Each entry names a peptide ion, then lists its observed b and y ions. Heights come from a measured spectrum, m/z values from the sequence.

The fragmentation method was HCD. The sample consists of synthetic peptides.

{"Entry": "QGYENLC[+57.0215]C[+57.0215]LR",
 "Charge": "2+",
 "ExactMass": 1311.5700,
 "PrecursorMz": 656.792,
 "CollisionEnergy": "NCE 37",
 "ions": {"175.119": [85, "y1+"], "186.087": [24, "b2+"], "288.203": [18, "y2+"], "349.151": [23, "b3+"], "448.234": [42, "y3+"], "608.264": [100, "y4+"], "721.348": [57, "y5+"], "835.391": [100, "y6+"], "964.434": [47, "y7+"], "1127.497": [41, "y8+"], "1184.519": [27, "y9+"]}}

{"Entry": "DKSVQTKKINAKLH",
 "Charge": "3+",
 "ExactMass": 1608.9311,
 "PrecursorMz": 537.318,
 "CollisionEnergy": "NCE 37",
 "ions": {"156.077": [100, "y1+"], "244.129": [14, "b2+"], "269.161": [15, "y2+"], "331.161": [8, "b3+"], "397.256": [4, "y3+"], "468.293": [4, "y4+"], "476.309": [3, "y8++"], "526.832": [5, "y9++"], "582.336": [20, "y5+"], "590.862": [6, "y10++"], "640.396": [5, "y11++"], "683.912": [27, "y12++"], "695.420": [10, "y6+"], "823.515": [6, "y7+"], "1052.657": [6, "y9+"]}}

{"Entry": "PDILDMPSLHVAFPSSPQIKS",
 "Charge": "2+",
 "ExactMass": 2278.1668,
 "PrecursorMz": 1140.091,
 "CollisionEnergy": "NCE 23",
 "ions": {"213.087": [9, "b2+"], "234.145": [14, "y2+"], "326.171": [20, "b3+"], "347.229": [7, "y3+"], "439.255": [7, "b4+"], "554.282": [64, "b5+"], "572.340": [40, "y5+"], "659.372": [7, "y6+"], "685.323": [33, "b6+"], "746.404": [4, "y7+"], "782.375": [3, "b7+"], "797.933": [9, "y15++"], "843.457": [100, "y8+"], "863.453": [33, "y16++"], "869.407": [3, "b8+"], "920.967": [10, "y17++"], "966.980": [13, "b18++"], "977.509": [12, "y18++"], "982.491": [10, "b9+"], "990.525": [31, "y9+"], "1023.522": [18, "b19++"], "1034.051": [26, "y19++"], "1061.563": [36, "y10+"], "1087.569": [31, "b20++"], "1091.564": [4, "y20++"], "1119.550": [20, "b10+"], "1160.631": [15, "y11+"], "1218.619": [31, "b11+"], "1289.656": [21, "b12+"], "1297.690": [22, "y12+"], "1410.774": [4, "y13+"], "1436.724": [63, "b13+"], "1497.806": [3, "y14+"], "1533.777": [2, "b14+"], "1594.859": [51, "y15+"], "1620.809": [4, "b15+"], "1707.841": [12, "b16+"], "1725.899": [27, "y16+"], "1840.926": [6, "y17+"], "1932.952": [2, "b18+"]}}

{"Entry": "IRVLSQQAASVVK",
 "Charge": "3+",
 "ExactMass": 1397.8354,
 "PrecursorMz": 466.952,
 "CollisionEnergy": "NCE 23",
 "ions": {"147.113": [8, "y1+"], "173.128": [1, "y3++"], "241.676": [2, "b4++"], "246.181": [8, "y2+"], "252.163": [1, "y5++"], "270.192": [4, "b2+"], "285.192": [11, "b5++"], "287.682": [4, "y6++"], "345.250": [5, "y3+"], "349.221": [28, "b6++"], "351.711": [7, "y7++"], "369.261": [7, "b3+"], "413.251": [33, "b7++"], "415.740": [3, "y8++"], "432.282": [19, "y4+"], "448.769": [16, "b8++"], "459.256": [4, "y9++"], "482.345": [47, "b4+"], "484.288": [1, "b9++"], "503.319": [64, "y5+"], "569.377": [33, "b5+"], "574.356": [100, "y6+"], "643.383": [1, "y12++"], "697.436": [37, "b6+"], "702.414": [54, "y7+"], "825.494": [10, "b7+"], "830.473": [1, "y8+"], "917.505": [1, "y9+"]}}

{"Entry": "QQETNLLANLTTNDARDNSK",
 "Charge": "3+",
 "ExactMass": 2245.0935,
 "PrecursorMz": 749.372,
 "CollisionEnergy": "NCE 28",
 "ions": {"147.113": [18, "y1+"], "257.124": [10, "b2+"], "345.680": [9, "y6++"], "348.188": [9, "y3+"], "510.739": [9, "y9++"], "561.263": [21, "y10++"], "617.805": [7, "y11++"], "674.826": [27, "y12++"], "690.353": [7, "y6+"], "710.345": [100, "y13++"], "766.887": [98, "y14++"], "823.429": [39, "y15++"], "880.450": [55, "y16++"], "919.423": [10, "y8+"], "930.974": [53, "y17++"], "995.495": [50, "y18++"], "1020.470": [23, "y9+"], "1121.518": [24, "y10+"]}}

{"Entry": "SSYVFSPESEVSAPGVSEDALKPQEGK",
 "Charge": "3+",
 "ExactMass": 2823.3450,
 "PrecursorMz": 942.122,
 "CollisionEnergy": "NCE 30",
 "ions": {"333.177": [10, "y3+"], "338.135": [64, "b3+"], "437.203": [38, "b4+"], "558.288": [91, "y5+"], "584.271": [4, "b5+"], "671.304": [5, "b6+"], "686.383": [22, "y6+"], "727.878": [50, "y14++"], "763.396": [5, "y15++"], "799.467": [5, "y7+"], "806.912": [25, "y16++"], "856.447": [6, "y17++"], "870.504": [15, "y8+"], "964.484": [15, "y19++"], "985.531": [10, "y9+"], "1029.005": [6, "y20++"], "1077.532": [100, "y21++"], "1114.574": [5, "y10+"], "1121.048": [52, "y22++"], "1194.582": [33, "y23++"], "1201.606": [20, "y11+"], "1454.749": [78, "y14+"], "1525.786": [10, "y15+"], "1612.818": [14, "y16+"]}}

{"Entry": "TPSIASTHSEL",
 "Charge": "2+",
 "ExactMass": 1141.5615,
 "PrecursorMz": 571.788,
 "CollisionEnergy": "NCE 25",
 "ions": {"132.102": [29, "y1+"], "199.108": [51, "b2+"], "261.145": [4, "y2+"], "286.140": [16, "b3+"], "348.177": [10, "y3+"], "372.680": [2, "y7++"], "398.203": [7, "b8++"], "399.224": [19, "b4+"], "441.719": [20, "b9++"], "470.261": [14, "b5+"], "472.738": [10, "y9++"], "485.235": [9, "y4+"], "506.241": [88, "b10++"], "521.264": [98, "y10++"], "557.293": [4, "b6+"], "586.283": [9, "y5+"], "673.315": [39, "y6+"], "744.352": [100, "y7+"], "795.400": [11, "b8+"], "857.436": [19, "y8+"], "882.432": [7, "b9+"], "944.468": [57, "y9+"], "1011.474": [9, "b10+"], "1041.521": [6, "y10+"]}}

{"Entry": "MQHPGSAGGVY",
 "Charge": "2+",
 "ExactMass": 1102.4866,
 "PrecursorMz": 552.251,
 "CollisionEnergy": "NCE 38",
 "ions": {"182.081": [100, "y1+"], "260.106": [4, "b2+"], "281.150": [6, "y2+"], "319.639": [1, "b6++"], "355.158": [1, "b7++"], "383.669": [4, "b8++"], "397.165": [76, "b3+"], "412.179": [2, "b9++"], "466.230": [1, "y5+"], "494.218": [1, "b4+"], "551.240": [4, "b5+"], "553.262": [1, "y6+"], "610.283": [2, "y7+"], "638.271": [6, "b6+"], "707.336": [2, "y8+"], "709.309": [6, "b7+"], "766.330": [6, "b8+"], "823.352": [58, "b9+"], "844.395": [1, "y9+"], "922.420": [9, "b10+"]}}

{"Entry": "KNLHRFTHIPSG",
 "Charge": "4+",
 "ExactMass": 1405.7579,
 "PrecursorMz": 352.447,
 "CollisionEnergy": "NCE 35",
 "ions": {"163.071": [16, "y2+"], "243.145": [2, "b2+"], "260.124": [7, "y3+"], "345.526": [5, "b8+++"], "356.229": [1, "b3+"], "373.208": [2, "y4+"], "383.221": [2, "b9+++"], "398.732": [1, "b6++"], "449.256": [9, "b7++"], "493.288": [2, "b4+"], "517.786": [100, "b8++"], "574.328": [10, "b9++"], "649.389": [2, "b5+"], "796.458": [1, "b6+"], "897.505": [4, "b7+"], "1034.564": [4, "b8+"]}}

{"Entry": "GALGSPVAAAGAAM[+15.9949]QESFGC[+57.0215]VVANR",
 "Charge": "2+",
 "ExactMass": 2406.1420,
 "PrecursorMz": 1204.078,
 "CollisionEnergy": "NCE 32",
 "ions": {"175.119": [33, "y1+"], "242.150": [12, "b3+"], "289.162": [34, "y2+"], "299.171": [10, "b4+"], "360.199": [100, "y3+"], "386.203": [32, "b5+"], "459.267": [53, "y4+"], "483.256": [23, "b6+"], "558.336": [25, "y5+"], "582.325": [23, "b7+"], "653.362": [23, "b8+"], "718.366": [15, "y6+"], "724.399": [21, "b9+"], "775.388": [72, "y7+"], "795.436": [13, "b10+"], "852.457": [6, "b11+"], "922.456": [40, "y8+"], "994.532": [6, "b13+"], "1009.488": [76, "y9+"], "1011.480": [34, "y20++"], "1138.531": [47, "y10+"], "1266.590": [36, "y11+"], "1413.625": [26, "y12+"], "1484.662": [31, "y13+"], "1485.700": [24, "b17+"], "1555.699": [17, "y14+"], "1612.721": [64, "y15+"], "1683.758": [51, "y16+"], "1754.795": [31, "y17+"], "1825.832": [29, "y18+"]}}